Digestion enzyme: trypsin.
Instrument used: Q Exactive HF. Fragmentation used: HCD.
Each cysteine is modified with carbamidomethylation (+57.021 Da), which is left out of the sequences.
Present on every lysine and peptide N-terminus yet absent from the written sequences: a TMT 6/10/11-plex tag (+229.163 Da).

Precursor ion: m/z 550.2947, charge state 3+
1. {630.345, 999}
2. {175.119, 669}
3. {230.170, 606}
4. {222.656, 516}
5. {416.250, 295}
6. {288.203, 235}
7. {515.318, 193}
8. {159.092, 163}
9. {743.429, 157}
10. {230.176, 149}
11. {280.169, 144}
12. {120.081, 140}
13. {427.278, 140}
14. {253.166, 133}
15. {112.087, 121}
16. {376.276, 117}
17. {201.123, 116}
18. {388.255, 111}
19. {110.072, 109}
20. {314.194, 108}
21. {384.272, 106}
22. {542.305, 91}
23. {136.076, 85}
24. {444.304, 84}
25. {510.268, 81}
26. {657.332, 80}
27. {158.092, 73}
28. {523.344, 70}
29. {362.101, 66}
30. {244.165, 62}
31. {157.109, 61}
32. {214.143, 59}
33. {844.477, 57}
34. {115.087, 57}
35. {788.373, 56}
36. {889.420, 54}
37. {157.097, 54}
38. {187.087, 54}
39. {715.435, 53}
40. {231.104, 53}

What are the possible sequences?
WVDLTMDDIRR (99%)

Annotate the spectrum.
175.119	y1
444.304	y3
222.656	y3(2+)
280.169	y4(2+)
510.268	y8(2+)
416.250	b1
515.318	b2
630.345	b3
743.429	b4
844.477	b5
157.109	y1-H2O
158.092	y1-NH3
314.194	y2-NH3
427.278	y3-NH3
214.143	y3-NH3(2+)
542.305	y4-NH3
657.332	y5-NH3
788.373	y6-NH3
889.420	y7-NH3
388.255	a1
715.435	a4
362.101	int. MDD
112.087	immonium R-NH3
159.092	immonium W
230.170	cleaved tag